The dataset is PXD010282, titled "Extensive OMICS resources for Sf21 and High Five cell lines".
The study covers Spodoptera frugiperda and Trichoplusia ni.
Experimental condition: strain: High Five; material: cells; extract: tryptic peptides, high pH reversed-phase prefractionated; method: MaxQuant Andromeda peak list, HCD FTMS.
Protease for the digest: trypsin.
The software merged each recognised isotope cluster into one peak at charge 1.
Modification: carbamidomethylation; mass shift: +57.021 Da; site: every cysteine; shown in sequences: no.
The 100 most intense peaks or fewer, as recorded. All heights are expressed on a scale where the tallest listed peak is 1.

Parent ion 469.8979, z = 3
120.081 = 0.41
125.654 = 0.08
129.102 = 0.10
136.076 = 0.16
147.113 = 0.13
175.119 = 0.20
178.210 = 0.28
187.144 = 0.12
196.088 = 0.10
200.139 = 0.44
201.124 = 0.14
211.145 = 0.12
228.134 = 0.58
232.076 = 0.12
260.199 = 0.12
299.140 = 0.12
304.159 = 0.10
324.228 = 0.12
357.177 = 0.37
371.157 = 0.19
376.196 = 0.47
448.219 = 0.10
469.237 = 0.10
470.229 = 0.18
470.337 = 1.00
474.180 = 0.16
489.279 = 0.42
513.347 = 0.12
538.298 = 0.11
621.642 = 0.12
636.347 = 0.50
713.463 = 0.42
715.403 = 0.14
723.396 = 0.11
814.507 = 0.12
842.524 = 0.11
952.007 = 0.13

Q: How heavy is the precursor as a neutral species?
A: It comes to 1406.672 Da, via (m/z − 1.00728) × 3.

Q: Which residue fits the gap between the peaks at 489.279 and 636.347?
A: The difference is 147.068, which corresponds to phenylalanine (F), residue mass 147.068.

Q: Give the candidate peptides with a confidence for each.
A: ACNQLGQFLSNR, almost certain

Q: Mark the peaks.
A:
  120.08 immonium F
  175.12 y1
  232.08 b2
  376.20 y3
  474.18 b4
  489.28 y4
  636.35 y5

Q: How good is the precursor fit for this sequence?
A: Expected m/z 469.8981; deviation -0.4 ppm.